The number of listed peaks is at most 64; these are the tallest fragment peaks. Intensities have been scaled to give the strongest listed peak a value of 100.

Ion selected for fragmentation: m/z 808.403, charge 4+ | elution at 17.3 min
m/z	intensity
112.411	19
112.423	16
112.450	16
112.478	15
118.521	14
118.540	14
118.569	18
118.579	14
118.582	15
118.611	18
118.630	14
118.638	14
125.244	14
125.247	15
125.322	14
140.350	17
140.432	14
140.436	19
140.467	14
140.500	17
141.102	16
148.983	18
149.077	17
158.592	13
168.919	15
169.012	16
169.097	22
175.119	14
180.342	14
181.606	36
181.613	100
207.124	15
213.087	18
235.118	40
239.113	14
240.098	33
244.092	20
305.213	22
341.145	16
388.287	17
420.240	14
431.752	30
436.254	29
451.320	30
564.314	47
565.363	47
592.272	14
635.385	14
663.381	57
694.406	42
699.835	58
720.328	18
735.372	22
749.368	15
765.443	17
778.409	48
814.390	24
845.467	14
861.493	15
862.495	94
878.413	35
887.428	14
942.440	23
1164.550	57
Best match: [TMTpro]-MQVDQEEPHVEEQQQQTPAENK[TMTpro]
Match confidence: very high, 99%
Other contenders: none
PTMs: a TMTpro tag on the N-terminus and a TMTpro tag on K22 | Molecular formula: C123[13C]14H218N34[15N]4O49S | Calculated monoisotopic mass: 3229.5807 Da | Matched intensity: 53% | Bonds covered: 14 of 21 | Protein match: Heat shock 70 kDa protein 4 (HSPA4, P34932) | Position in protein: 522-543 | Organism: Homo sapiens | Precursor neutral mass: 3229.583 Da
Labelled peaks: [(141.102, "int(PA-28)"), (169.097, "int(PA)"), (207.124, "int(PH-28)"), (235.118, "int(PH)"), (244.092, "int(DQ)"), (305.213, "tag ion"), (431.752, "y5^2+"), (436.254, "b1"), (451.320, "y1"), (564.314, "b2"), (565.363, "y2"), (592.272, "int(PHVEE)"), (635.385, "a3"), (663.381, "b3"), (694.406, "y3"), (699.835, "b9^2+"), (720.328, "int(PHVEEQ)"), (749.368, "b10^2+"), (765.443, "y4"), (778.409, "b4"), (845.467, "y5-17"), (862.495, "y5"), (878.413, "b12^2+"), (942.440, "b13^2+"), (1164.550, "b7")]

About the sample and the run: Species sampled: Homo sapiens. Urea lysis, reduction and alkylation, chloroform-methanol precipitation, LysC/trypsin digestion, TMT labelling, basic pH reversed-phase fractionation (96 concatenated to 24, 12 analysed), LC-MS/MS on Orbitrap Eclipse. Cleavage enzyme: trypsin. Fragment spectra were generated by HCD and measured on Orbitrap Eclipse.